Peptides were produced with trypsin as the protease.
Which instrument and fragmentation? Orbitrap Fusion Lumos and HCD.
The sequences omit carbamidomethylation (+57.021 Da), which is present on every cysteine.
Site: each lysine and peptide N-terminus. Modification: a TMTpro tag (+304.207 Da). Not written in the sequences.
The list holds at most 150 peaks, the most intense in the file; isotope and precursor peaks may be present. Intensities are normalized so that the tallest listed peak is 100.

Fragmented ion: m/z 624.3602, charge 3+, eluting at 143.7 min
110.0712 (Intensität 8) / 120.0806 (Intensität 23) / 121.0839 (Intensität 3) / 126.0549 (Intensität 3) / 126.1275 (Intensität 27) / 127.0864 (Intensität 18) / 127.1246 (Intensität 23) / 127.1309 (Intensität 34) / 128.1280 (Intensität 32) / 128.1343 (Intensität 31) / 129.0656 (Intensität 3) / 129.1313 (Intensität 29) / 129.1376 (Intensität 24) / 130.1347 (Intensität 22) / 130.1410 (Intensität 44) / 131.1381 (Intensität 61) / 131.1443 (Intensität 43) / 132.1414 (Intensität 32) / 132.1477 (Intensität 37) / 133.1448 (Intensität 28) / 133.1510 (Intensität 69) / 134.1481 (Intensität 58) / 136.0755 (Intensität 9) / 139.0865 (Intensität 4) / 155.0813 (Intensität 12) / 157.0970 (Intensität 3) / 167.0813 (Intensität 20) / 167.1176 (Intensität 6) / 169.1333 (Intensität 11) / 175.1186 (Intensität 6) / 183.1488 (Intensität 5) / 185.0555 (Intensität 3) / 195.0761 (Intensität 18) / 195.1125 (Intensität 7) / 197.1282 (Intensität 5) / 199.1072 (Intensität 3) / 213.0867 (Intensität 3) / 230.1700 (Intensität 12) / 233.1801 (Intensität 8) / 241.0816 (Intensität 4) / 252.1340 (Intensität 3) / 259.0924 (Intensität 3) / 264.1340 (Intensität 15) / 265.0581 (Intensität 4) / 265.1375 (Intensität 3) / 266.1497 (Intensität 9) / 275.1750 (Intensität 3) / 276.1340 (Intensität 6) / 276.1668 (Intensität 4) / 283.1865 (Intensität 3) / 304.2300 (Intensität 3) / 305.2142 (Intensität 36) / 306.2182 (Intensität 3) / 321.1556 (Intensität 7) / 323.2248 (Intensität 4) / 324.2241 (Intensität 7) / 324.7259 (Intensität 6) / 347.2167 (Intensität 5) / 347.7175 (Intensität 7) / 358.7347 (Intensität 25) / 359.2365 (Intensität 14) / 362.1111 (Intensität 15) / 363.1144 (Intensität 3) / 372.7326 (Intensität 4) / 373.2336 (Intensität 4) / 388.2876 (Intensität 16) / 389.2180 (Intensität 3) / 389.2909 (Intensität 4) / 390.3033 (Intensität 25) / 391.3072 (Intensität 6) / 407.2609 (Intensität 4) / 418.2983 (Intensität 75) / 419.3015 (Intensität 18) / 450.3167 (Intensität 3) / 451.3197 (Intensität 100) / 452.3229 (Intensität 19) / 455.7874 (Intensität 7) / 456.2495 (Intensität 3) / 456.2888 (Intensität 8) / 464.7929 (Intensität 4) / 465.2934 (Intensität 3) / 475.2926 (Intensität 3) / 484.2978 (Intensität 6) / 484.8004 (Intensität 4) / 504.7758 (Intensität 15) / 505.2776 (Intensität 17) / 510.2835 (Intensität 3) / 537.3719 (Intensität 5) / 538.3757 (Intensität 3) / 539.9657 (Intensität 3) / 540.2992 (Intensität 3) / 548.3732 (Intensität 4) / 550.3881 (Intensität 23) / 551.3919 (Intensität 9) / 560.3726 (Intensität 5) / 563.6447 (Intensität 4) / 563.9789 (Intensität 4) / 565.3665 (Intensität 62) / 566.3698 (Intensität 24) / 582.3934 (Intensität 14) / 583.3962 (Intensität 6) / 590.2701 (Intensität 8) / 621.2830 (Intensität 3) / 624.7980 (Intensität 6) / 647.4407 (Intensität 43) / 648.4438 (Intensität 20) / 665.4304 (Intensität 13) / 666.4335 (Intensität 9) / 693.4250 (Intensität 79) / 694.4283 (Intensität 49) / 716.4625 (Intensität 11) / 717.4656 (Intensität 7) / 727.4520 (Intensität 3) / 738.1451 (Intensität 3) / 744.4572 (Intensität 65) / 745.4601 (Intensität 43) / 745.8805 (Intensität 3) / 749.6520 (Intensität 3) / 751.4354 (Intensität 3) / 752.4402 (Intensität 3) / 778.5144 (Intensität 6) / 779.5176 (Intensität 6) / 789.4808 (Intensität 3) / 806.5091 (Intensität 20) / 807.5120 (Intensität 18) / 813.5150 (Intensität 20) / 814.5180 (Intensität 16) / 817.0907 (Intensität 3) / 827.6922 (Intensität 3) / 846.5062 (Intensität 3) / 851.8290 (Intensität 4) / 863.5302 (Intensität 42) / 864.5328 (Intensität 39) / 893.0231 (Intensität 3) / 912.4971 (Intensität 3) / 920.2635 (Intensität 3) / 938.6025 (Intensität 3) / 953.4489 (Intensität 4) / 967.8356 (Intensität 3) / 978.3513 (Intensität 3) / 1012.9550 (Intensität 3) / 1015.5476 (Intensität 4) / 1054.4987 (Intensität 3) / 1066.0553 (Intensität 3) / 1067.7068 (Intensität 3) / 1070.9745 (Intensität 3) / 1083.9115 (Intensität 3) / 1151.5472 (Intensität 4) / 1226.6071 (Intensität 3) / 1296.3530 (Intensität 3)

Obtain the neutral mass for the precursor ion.
1870.059 Da, the result of (m/z minus 1.00728) times 3.

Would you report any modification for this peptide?
Yes. On the peptide: phosphorylation on S8.

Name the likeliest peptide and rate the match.
LFQLGPPS(+79.97)PVK
Reliability: confident

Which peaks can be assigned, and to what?
imm(F) at 120.0806, imm(F) 13C at 121.0839, reporter at 126.1275, int(GP-28) at 127.0864, reporter at 127.1246, reporter at 127.1309, reporter at 128.1280, reporter at 128.1343, reporter at 129.1313, reporter at 129.1376, reporter at 130.1347, reporter at 130.1410, reporter at 131.1381, reporter at 131.1443, reporter at 132.1414, reporter at 132.1477, reporter at 133.1448, reporter at 133.1510, reporter at 134.1481, int(GP) at 155.0813, int(PP-28) at 167.1176, int(PV-28) at 169.1333, int(PP) at 195.1125, int(PV) at 197.1282, int(GPP) at 252.1340, int(PS(+79.97)) at 265.0581, int(FQ) at 276.1340, tag ion at 305.2142, tag ion 13C at 306.2182, y3^2 at 324.2241, y3^2 13C at 324.7259, y4-98^2 at 358.7347, y4-98^2 13C at 359.2365, int(PPS(+79.97)) at 362.1111, int(PPS(+79.97)) 13C at 363.1144, int(FQL) at 389.2180, a1 at 390.3033, a1 13C at 391.3072, y5-98^2 at 407.2609, b1 at 418.2983, b1 13C at 419.3015, y1 at 451.3197, y1 13C at 452.3229, y6-98^2 at 455.7874, y5^2 at 456.2495, y7-98^2 at 484.2978, y7-98^2 13C at 484.8004, y6^2 at 504.7758, y6^2 13C at 505.2776, a2 at 537.3719, a2 13C at 538.3757, y2 at 550.3881, y2 13C at 551.3919, b2 at 565.3665, b2 13C at 566.3698, y3 at 647.4407, y3 13C at 648.4438, a3 at 665.4304, a3 13C at 666.4335, b3 at 693.4250, b3 13C at 694.4283, y4-98 at 716.4625, y4-98 13C at 717.4656, a4 at 778.5144, a4 13C at 779.5176, b4-17 at 789.4808, b4 at 806.5091, b4 13C at 807.5120, y5-98 at 813.5150, y5-98 13C at 814.5180, b5-17 at 846.5062, b5 at 863.5302, b5 13C at 864.5328

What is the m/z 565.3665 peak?
m/z 565.3665 is b2: the first 2 residues (LF), charge 1+.

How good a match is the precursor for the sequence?
A theoretical m/z of 624.3611 puts the error at -1.4 ppm.

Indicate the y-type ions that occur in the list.
y1, y2, y3, y5 and y6.